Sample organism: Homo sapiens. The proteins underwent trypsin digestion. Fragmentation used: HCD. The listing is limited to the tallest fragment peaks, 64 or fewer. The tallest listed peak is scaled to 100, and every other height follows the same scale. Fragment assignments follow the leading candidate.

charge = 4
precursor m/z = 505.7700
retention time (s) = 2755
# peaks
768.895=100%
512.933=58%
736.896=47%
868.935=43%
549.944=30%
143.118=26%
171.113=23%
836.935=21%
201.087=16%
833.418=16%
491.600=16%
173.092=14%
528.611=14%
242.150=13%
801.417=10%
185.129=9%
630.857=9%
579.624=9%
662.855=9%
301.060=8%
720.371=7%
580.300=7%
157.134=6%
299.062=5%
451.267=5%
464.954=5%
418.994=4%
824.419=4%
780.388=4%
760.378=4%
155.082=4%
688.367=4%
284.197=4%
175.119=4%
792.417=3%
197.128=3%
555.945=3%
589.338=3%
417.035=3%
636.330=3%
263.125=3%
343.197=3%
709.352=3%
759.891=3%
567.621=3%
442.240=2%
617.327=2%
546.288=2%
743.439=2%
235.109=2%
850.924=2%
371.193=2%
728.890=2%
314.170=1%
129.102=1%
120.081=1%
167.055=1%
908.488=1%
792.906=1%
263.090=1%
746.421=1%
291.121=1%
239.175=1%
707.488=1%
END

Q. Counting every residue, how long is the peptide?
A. Residue count: 17.

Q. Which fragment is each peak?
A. 143.118 (a2) | 157.134 (LA-CO internal) | 171.113 (b2) | 173.092 (AE-CO internal) | 175.119 (y1) | 185.129 (LA internal) | 201.087 (AE internal) | 242.150 (GLA internal) | 284.197 (b3) | 314.170 (LAE internal) | 371.193 (GLAE internal) | 442.240 (y10^3+) | 451.267 (y3) | 512.933 (y12^3+) | 555.945 (y13^3+) | 579.624 (y14^3+) | 589.338 (y9^2+) | 617.327 (y15^3+) | 630.857 (y10-CH4SO^2+) | 636.330 (y16^3+) | 662.855 (y10^2+) | 688.367 (y11-CH4SO^2+) | 709.352 (y5) | 720.371 (y11^2+) | 736.896 (y12-CH4SO^2+) | 759.891 (y12-H2O^2+) | 760.378 (y12-NH3^2+) | 768.895 (y12^2+) | 780.388 (y6) | 801.417 (y13-CH4SO^2+) | 824.419 (y13-H2O^2+) | 833.418 (y13^2+) | 836.935 (y14-CH4SO^2+) | 868.935 (y14^2+) | 908.488 (y7)

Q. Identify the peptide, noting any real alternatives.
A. LGLAEPDM[Oxidation]LRKAEEYLR
Confidence: very strong, 99%

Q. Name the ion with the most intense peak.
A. The signal at m/z 768.895 is annotated y12^2+: the last 12 residues (PDMLRKAEEYLR), charge 2+.

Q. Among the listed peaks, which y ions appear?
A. y1, y3, y5, y6, y7, y9, y10, y11, y12, y13, y14, y15 and y16.

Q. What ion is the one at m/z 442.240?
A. For m/z 442.240, the assignment is y10^3+: the last 10 residues (MLRKAEEYLR), charge 3+.

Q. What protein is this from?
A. Origin recognition complex subunit 6 (ORC6, Q9Y5N6), residues 13 to 29.